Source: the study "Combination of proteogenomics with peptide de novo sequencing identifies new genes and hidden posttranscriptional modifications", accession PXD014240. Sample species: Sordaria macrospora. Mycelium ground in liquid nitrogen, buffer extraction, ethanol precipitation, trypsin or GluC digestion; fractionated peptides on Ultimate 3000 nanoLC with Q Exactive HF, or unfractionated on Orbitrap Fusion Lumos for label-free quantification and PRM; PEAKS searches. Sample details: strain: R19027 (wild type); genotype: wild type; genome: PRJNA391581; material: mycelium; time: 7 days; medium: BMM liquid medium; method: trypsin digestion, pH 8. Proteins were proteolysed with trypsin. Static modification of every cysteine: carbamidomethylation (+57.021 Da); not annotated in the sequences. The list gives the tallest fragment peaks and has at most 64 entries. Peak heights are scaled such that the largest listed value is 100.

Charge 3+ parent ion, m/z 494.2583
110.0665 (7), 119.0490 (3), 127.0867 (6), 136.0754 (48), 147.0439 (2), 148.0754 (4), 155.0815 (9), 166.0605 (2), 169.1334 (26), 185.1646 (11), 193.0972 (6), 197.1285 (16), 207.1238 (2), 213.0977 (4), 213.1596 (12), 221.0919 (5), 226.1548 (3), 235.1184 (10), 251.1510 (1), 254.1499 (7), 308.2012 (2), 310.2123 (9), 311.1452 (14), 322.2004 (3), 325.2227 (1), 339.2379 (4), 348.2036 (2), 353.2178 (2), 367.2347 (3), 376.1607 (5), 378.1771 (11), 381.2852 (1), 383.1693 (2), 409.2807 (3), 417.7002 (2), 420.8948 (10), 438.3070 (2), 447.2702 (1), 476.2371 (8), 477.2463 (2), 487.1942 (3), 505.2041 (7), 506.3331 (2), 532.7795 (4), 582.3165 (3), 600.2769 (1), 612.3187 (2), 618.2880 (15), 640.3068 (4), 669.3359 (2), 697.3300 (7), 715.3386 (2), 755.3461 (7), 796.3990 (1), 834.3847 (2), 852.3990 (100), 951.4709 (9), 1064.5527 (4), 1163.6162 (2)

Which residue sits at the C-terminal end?
Histidine (H).

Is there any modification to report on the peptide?
None.

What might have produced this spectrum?
YGPVIVPHLEYGH 99%

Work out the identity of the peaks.
int GP-CO 127.09
imm Y 136.08
int GP 155.08
int PV-CO 169.13
int VI-CO 185.16
a(2) 193.10
int PV 197.13
int PH-CO 207.12
y(2) 213.10
int VI 213.16
b(2) 221.09
int PH 235.12
int HL 251.15
int GPV 254.15
int PVI 310.21
int PHL 348.20
int GPVI 367.23
y(3) 376.16
y(6) 2+ 378.18
int PVIV 409.28
y(7)-H2O 2+ 417.70
y(11) 3+ 420.89
int IVPH 447.27
y(8) 2+ 476.24
int PHLE 477.25
y(4)-H2O 487.19
y(4) 505.20
int PVIVP 506.33
y(9) 2+ 532.78
y(10) 2+ 582.32
y(5)-H2O 600.28
y(5) 618.29
int PHLEY 640.31
int PHLEYG 697.33
y(6) 755.35
y(7)-H2O 834.38
y(7) 852.40
y(8) 951.47
y(9) 1064.55
y(10) 1163.62